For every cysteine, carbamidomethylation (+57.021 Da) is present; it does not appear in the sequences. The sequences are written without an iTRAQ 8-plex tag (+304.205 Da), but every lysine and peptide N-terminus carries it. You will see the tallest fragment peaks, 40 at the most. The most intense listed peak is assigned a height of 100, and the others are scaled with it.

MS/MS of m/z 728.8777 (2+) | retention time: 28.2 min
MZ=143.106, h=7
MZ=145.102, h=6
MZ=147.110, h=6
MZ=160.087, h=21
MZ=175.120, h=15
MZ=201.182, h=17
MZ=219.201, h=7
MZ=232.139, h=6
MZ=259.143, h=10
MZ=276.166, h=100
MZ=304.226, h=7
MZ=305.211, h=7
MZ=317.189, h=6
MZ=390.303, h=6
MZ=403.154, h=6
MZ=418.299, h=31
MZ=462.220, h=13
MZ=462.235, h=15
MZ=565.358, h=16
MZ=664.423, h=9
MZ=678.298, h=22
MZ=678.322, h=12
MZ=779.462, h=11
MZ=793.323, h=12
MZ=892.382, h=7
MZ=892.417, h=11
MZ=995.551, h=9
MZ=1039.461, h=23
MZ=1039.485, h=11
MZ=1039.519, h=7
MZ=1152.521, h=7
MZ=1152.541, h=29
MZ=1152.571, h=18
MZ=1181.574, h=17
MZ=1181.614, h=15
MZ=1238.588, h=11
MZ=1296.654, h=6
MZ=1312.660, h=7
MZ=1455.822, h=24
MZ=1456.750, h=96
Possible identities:
- LFVDTDADTR (confidence 99%)
Chemical formula: C56[13C]7H101N16[15N]O22
Theoretical neutral mass: 1455.7512 Da
Matched intensity: 46%
Cleavages seen: 7 of 9
Source protein: Uridine-cytidine kinase 2 (Uck2, Q99PM9)
Residues: 153-162
Organism: Mus musculus
Precursor neutral mass: 1455.741 Da
Order not shown by the fragments: T5-D6, A7-D8
Assigned peaks: 175.120: y1, 259.143: y2-NH3, 276.166: y2, 390.303: a1, 418.299: b1, 462.235: y4, 565.358: b2, 664.423: b3, 678.298: y6, 779.462: b4, 793.323: y7, 892.417: y8, 995.551: b6, 1039.461: y9, 1181.614: b8

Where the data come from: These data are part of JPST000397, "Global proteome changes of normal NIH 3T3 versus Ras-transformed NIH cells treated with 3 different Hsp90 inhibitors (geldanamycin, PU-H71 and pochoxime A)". This one is from Mus musculus. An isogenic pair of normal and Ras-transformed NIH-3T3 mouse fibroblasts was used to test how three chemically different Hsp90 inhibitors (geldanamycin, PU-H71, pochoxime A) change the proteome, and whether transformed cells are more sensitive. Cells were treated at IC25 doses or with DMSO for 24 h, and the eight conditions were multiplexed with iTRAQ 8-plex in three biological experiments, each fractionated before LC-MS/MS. Experimental condition: material: cultured fibroblast cells; time: 24 h treatment; medium: DMEM with 10% fetal bovine serum; mixed in run: normal NIH-3T3 and Ras-transformed NIH-3T3 cells treated with vehicle (DMSO), geldanamycin, PU-H71 or pochoxime A. The proteins were cleaved with trypsin. Instrument of acquisition: TripleTOF 5600.